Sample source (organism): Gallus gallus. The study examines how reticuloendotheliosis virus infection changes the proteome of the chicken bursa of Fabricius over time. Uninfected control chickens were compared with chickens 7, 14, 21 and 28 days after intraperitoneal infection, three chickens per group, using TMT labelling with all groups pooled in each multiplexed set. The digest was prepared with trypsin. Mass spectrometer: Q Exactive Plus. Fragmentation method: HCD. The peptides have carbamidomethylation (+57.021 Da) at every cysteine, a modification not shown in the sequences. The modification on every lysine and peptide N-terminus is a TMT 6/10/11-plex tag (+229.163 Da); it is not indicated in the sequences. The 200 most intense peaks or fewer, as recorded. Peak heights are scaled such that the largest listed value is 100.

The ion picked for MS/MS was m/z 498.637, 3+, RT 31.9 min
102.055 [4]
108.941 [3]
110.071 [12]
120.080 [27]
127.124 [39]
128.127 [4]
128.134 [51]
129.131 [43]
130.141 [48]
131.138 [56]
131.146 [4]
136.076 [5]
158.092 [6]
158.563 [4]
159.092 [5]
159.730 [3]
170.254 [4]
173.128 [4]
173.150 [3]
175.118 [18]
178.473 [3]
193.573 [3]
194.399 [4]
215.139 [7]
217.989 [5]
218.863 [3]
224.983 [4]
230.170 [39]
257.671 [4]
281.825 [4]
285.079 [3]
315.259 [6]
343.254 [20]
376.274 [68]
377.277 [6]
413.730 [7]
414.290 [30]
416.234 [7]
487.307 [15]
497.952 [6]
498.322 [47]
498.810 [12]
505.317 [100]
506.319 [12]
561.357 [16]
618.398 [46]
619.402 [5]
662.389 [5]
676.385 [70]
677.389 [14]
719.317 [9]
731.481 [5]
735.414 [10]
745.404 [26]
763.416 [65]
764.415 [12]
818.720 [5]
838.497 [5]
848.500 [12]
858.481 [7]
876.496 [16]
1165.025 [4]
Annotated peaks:
102.06,E immonium
127.12,tag reporter
128.13,tag reporter
128.13,tag reporter
129.13,tag reporter
130.14,tag reporter
131.14,tag reporter
131.15,tag reporter
136.08,Y immonium
230.17,whole tag
315.26,a1+
343.25,b1+
376.27,y1+
377.28,y1+ 13C
487.31,y2-H2O+
505.32,y2+
506.32,y2+ 13C
618.40,y3+
619.40,y3+ 13C
731.48,y4+
745.40,b4-H2O+
763.42,b4+
764.42,b4+ 13C
848.50,a5+
858.48,b5-H2O+
876.50,b5+
Shortlist:
#1 IEQYLLEK | secure, 98%
Mods: only the fixed ones
Formula: C64[13C]8H118N12[15N]2O19
Share of listed intensity explained: 65%
Bond coverage: 5 of 7
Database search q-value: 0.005
From protein: Myosin VIIA (MYO7A, A0A8V0XEN9)